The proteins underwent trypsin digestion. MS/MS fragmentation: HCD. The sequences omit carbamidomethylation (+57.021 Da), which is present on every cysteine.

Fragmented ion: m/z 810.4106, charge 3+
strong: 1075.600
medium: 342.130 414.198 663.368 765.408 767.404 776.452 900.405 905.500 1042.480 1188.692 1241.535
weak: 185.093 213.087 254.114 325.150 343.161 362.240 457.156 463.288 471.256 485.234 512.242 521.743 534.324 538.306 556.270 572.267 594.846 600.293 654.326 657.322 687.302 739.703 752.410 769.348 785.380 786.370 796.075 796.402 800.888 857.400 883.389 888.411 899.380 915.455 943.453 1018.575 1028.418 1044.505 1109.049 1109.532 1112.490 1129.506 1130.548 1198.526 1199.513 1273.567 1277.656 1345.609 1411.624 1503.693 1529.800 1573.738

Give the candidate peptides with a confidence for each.
(carb)-AVKEEGQDPDEIGIELEATSKK, 99%

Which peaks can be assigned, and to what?
185.093 = internal DP-CO | 213.087 = internal DP | 342.130 = internal PDE | 362.240 = y3 | 457.156 = internal DPDE | 463.288 = y4 | 471.256 = b4 | 534.324 = y5 | 538.306 = y10²⁺ | 594.846 = y11²⁺ | 600.293 = b5 | 657.322 = b6 | 663.368 = y6 | 765.408 = y14²⁺ | 776.452 = y7 | 785.380 = b7 | 883.389 = b8-NH3 | 900.405 = b8 | 905.500 = y8 | 915.455 = y17²⁺ | 1018.575 = y9 | 1044.505 = y19²⁺ | 1075.600 = y10 | 1112.490 = b10 | 1188.692 = y11 | 1241.535 = b11 | 1411.624 = b13 | 1529.800 = y14

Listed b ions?
b4, b5, b6, b7, b8, b10, b11 and b13.

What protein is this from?
Scaffold attachment factor B2 (SAFB2, Q14151), residues 63 to 84.

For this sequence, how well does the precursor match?
The expected m/z is 810.4063, making the error +5.4 ppm.

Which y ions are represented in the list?
y3, y4, y5, y6, y7, y8, y9, y10, y11, y14, y17 and y19.